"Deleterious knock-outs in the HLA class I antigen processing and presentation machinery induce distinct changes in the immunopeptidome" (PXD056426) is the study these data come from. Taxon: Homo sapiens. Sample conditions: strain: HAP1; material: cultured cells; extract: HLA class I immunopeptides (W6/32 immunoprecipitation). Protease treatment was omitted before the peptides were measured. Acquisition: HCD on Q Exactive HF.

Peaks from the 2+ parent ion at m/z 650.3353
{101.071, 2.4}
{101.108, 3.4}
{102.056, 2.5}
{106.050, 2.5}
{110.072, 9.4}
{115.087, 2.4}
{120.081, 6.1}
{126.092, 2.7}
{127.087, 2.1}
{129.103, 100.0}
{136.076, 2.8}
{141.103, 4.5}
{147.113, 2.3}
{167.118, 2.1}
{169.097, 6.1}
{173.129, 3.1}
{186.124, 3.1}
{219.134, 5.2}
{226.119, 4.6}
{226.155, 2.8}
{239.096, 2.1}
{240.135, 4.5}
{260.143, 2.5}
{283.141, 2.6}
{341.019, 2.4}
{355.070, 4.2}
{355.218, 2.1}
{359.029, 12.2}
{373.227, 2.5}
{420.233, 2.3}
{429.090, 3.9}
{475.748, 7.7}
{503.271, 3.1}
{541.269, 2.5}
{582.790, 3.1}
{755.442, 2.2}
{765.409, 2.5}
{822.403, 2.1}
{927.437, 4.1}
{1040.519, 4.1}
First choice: KMIGPTHGQMTV
Probability: 0.90
Mods: none
Elemental formula: C55H94N16O16S2
Calculated monoisotopic mass: 1298.6475 Da
Precursor mass error: +6.6 ppm
Explained intensity: 21%
Bond coverage: 5 of 11
Protein match: Tyrosine-protein kinase JAK1 (JAK1, P23458)
Position in protein: 1090-1101
Organism: Homo sapiens
Fragment matches: Q immonium 101.071; a1 101.108; H immonium 110.072; y2 219.134; b2 260.143; b3-H2O 355.218; b3 373.227; b9²⁺ 475.748; b10²⁺ 541.269; b11-H2O²⁺ 582.790; b7 765.409; y9 927.437; y10 1040.519